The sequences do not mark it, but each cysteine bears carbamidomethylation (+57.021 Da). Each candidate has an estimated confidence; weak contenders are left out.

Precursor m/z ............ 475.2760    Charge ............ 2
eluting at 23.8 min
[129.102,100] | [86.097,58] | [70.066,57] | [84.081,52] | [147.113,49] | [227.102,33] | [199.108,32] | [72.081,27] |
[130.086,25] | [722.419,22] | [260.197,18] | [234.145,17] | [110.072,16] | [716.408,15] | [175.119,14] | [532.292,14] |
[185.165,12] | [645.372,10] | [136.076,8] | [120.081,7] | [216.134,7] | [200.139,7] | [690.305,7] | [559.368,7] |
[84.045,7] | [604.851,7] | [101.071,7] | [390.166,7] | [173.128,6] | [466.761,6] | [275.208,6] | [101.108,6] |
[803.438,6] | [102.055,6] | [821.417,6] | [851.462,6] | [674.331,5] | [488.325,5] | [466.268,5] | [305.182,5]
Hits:
- RFVEIASK, 99%
Mods: none
Chemical formula: C43H72N12O12
Theoretical neutral mass: 948.5393 Da
Bonds covered: 4 of 7
Protein match: Aldehyde dehydrogenase domain-containing protein (100119724, A0A7M7QAD0)
Organism: Nasonia vitripennis
Observed mass: 948.537 Da
Stretches of unproven order: R1-E4
Interpreted peaks: 129.102: y1-H2O, 86.097: imm(L/I), 84.081: imm(K-NH3), 147.113: y1, 72.081: imm(V), 130.086: y1-NH3, 234.145: y2, 716.408: b6, 532.292: b4, 645.372: b5, 120.081: imm(F), 216.134: y2-H2O, 84.045: imm(E-H2O), 466.761: p-NH3^2, 101.108: imm(K), 803.438: b7, 102.055: imm(E), 466.268: p-H2O^2, 305.182: y3

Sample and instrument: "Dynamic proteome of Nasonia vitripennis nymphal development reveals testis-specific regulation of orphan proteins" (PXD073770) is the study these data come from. This one is from Nasonia vitripennis. Protein cleavage by trypsin. The instrument in this experiment was Q Exactive HF.